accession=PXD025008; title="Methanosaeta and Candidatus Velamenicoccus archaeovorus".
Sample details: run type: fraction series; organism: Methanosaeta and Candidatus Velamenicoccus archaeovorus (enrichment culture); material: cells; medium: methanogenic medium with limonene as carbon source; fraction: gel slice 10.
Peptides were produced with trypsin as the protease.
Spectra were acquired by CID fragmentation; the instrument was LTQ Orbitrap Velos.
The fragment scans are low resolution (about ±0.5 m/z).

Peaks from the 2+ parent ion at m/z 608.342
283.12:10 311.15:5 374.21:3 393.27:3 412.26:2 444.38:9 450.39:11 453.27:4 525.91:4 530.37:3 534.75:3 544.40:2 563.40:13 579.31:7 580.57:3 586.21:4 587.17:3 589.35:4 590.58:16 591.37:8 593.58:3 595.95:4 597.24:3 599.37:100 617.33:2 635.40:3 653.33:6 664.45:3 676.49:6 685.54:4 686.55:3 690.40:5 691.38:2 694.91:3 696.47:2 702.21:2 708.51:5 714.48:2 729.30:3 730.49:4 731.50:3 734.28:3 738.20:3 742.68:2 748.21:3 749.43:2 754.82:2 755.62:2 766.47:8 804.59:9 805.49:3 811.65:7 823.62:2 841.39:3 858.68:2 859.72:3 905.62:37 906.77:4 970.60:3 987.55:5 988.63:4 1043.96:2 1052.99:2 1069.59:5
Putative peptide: FYTQILGFVK, probability 99%
Elemental formula: C61H90N12O14
Explained intensity: 59%
Bond coverage: 8 of 9
Residues the ladder does not order: F1-Y2
Fragment assignments:
- 283.12: a2+
- 311.15: b2+
- 393.27: y3+
- 412.26: b3+
- 444.38: y8-H2O++
- 450.39: y4+
- 563.40: y5+
- 599.37: precursor-H2O++
- 635.40: b5-H2O+
- 653.33: b5+
- 676.49: y6+
- 766.47: b6+
- 804.59: y7+
- 823.62: b7+
- 905.62: y8+
- 906.77: y8+ isotope
- 970.60: b8+
- 1069.59: b9+